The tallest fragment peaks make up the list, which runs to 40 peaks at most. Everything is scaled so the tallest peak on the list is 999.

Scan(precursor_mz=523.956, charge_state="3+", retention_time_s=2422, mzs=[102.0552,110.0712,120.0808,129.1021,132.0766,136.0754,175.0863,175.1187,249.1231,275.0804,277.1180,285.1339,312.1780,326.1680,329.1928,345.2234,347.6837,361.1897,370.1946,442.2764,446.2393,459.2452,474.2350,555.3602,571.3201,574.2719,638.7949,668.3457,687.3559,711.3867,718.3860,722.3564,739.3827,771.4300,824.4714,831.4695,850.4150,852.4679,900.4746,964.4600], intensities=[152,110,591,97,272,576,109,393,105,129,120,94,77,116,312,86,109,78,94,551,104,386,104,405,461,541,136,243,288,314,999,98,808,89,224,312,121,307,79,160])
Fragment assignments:
175.1187	y1 +R
329.1928	y3 +GP
442.2764	y4 +L
571.3201	y5 +E
718.3860	y6 +F
831.4695	y7 +I
668.3457	b7
739.3827	b8 +A
370.1946	b8++
852.4679	b9 +I
722.3564	b8-NH3
361.1897	b8-H2O++
711.3867	a8
824.4714	a9
249.1231	internal-FE-CO
277.1180	internal-FE
102.0552	imm. E
120.0808	imm. F
Assignment: SVRGPNGAIFELGPR, probability 99%
Cleavages seen: 7 of 14 | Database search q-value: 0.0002 | Taxon: Homo sapiens

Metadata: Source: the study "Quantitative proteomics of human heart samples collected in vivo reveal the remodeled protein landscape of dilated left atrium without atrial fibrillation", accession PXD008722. Sample source (organism): Homo sapiens. Experimental condition: material: right atrium biopsy; clinical group: mitral valve regurgitation; fraction: 3. Proteolysis was carried out with trypsin. Instrument = Q Exactive; fragmentation = HCD.